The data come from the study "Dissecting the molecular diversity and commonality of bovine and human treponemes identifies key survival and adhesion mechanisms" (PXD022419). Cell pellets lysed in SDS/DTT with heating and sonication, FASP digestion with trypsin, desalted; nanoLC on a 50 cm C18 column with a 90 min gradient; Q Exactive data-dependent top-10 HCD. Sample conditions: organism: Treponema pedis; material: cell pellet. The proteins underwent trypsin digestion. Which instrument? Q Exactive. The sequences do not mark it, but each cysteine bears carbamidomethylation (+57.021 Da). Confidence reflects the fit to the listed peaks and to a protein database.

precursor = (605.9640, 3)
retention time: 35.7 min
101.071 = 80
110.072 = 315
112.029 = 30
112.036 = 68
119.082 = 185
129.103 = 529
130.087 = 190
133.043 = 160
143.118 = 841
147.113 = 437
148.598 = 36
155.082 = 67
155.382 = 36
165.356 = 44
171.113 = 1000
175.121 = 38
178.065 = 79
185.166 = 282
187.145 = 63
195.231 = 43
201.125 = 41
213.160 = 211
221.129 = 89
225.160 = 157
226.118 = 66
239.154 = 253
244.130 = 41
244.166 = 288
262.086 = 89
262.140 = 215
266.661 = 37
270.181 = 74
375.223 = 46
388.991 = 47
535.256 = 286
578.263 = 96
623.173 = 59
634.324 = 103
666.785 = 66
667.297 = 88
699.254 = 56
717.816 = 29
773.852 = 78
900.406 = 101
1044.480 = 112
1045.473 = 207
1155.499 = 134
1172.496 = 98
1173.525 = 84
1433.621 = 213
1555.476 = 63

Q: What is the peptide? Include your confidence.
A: VAVLTCQGSHEVCLDK (0.99)

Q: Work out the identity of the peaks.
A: 147.113 [y1], 262.140 [y2], 375.223 [y3], 535.256 [y4], 634.324 [y5], 1044.480 [y9], 666.785 [y11^2], 1433.621 [y12], 773.852 [y13^2], 171.113 [b2], 270.181 [b3], 129.103 [y1-H2O], 130.087 [y1-NH3], 244.130 [y2-H2O], 1155.499 [y10-NH3], 578.263 [y10-NH3^2], 143.118 [a2], 185.166 [int VL-CO], 213.160 [int VL], 262.086 [int TC], 101.071 [immonium Q], 110.072 [immonium H], 133.043 [immonium C(cam)]

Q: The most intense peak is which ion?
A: The peak at m/z 171.113 is the ion b2, which here means the first 2 residues (VA), charge 1+.